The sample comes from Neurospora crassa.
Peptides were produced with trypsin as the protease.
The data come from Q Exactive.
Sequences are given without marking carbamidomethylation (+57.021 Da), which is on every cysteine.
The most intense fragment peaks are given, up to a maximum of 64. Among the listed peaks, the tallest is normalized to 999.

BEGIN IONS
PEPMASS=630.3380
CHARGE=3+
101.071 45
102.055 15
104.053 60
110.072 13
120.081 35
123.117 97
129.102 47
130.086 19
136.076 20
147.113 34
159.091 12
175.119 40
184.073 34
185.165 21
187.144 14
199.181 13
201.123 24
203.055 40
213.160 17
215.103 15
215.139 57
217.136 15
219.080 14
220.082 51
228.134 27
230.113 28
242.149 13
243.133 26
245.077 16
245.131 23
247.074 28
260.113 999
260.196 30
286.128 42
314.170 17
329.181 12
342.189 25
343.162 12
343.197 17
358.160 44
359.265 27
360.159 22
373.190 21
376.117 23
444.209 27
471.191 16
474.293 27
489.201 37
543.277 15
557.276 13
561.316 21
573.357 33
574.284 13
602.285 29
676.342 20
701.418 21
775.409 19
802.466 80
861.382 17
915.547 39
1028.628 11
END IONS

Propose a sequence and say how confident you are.
IEDMLMQLLTQVDVLK [strong]

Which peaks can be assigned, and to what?
| m/z | ion |
|---|---|
| 147.113 | y1 |
| 260.196 | y2 |
| 359.265 | y3 |
| 474.293 | y4 |
| 573.357 | y5 |
| 701.418 | y6 |
| 802.466 | y7 |
| 915.547 | y8 |
| 1028.628 | y9 |
| 243.133 | b2 |
| 358.160 | b3 |
| 489.201 | b4 |
| 602.285 | b5 |
| 861.382 | b7 |
| 129.102 | y1-H2O |
| 130.086 | y1-NH3 |
| 471.191 | b4-H2O |
| 215.139 | a2 |
| 314.170 | int. VDV |
| 329.181 | int. TQV |
| 343.162 | int. QVD |
| 343.197 | int. LTQ |
| 360.159 | int. DML |
| 373.190 | int. LMQ |
| 376.117 | int. EDM |
| 444.209 | int. TQVD |
| 101.071 | immonium Q |
| 102.055 | immonium E |
| 104.053 | immonium M |

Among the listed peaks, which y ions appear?
y1, y2, y3, y4, y5, y6, y7, y8 and y9.

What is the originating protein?
Dim2-associated protein 1 (dap-1, V5IMT0), residues 1248 to 1263.